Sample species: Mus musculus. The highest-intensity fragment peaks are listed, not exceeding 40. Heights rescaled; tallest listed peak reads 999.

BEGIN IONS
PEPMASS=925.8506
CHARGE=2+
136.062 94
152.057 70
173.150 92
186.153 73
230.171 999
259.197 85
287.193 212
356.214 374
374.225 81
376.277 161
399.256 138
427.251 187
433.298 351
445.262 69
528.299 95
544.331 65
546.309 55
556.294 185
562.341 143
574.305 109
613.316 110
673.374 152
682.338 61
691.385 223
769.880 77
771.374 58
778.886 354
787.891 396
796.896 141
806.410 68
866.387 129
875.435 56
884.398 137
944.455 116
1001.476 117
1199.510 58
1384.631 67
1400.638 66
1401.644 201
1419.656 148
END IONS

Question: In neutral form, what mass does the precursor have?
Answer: 1849.687 Da, the result of (m/z minus 1.00728) times 2.

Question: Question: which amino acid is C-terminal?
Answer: K = lysine.

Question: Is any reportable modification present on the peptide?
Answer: Yes, this peptide has a TMT 6/10/11-plex tag on the N-terminus, phosphorylation on S2, phosphorylation on S6, phosphorylation on S7 and a TMT 6/10/11-plex tag on K12.

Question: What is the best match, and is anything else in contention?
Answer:
1. (+229.16)-GS(+79.97)AEGS(+79.97)S(+79.97)DEEGK(+229.16): 0.99

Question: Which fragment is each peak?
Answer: 230.17 tag ion | 259.20 a1 | 287.19 b1 | 356.21 b2-H3PO4 | 376.28 y1 | 427.25 b3-H3PO4 | 433.30 y2 | 544.33 y3-H2O | 556.29 b4-H3PO4 | 562.34 y3 | 613.32 b5-H3PO4 | 673.37 y4-H2O | 691.39 y4 | 806.41 y5 | 875.44 y6-H3PO4

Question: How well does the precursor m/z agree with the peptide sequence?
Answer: That is an error of +2.1 ppm, since the calculated m/z is 925.8486.

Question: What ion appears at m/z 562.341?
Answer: Ion y3 is the peak at m/z 562.341: the last 3 residues (EGK), charge 1+.